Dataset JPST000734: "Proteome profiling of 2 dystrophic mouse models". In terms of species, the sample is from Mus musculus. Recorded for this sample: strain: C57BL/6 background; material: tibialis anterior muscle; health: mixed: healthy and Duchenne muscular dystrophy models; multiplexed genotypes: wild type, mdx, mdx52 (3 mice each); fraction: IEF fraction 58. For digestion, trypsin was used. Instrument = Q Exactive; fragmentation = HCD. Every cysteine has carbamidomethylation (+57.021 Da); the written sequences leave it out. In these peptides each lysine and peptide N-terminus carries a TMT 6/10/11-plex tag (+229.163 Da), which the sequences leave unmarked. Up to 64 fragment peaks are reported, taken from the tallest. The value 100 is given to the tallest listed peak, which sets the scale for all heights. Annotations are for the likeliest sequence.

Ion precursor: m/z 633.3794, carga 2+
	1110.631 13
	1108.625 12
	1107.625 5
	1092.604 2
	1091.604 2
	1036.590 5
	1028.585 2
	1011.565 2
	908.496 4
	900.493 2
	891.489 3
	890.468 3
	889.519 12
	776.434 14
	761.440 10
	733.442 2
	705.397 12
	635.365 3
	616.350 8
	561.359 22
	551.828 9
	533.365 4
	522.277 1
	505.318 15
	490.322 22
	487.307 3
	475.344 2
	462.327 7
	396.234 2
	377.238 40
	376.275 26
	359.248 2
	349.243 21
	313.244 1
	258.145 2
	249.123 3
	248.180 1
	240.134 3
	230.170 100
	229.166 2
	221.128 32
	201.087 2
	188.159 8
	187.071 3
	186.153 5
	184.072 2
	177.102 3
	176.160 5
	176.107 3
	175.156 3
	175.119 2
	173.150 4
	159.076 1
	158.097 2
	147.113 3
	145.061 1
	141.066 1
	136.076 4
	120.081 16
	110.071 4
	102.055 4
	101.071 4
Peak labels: y1 = 376.275 | y2 = 505.318 | y4 = 705.397 | y5 = 776.434 | y6 = 889.519 | b1 = 377.238 | b2 = 490.322 | b3 = 561.359 | b5 = 761.440 | y1-17 = 359.248 | y2-18 = 487.307 | y3-18 = 616.350 | a1 = 349.243 | a2 = 462.327 | a3 = 533.365 | a5 = 733.442 | AE internal = 201.087 | imm E = 102.055 | imm F = 120.081 | tag ion = 230.170
ID: FLAAEEK, 98%
Calculated mass: 1264.7433 Da
Share of listed intensity explained: 66%
Backbone bonds with an ion: 5 of 6
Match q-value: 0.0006
Protein match: ADP-ribosylhydrolase like 1 (Adprhl1, A0A0N4SVK8)
Observed mass: 1264.744 Da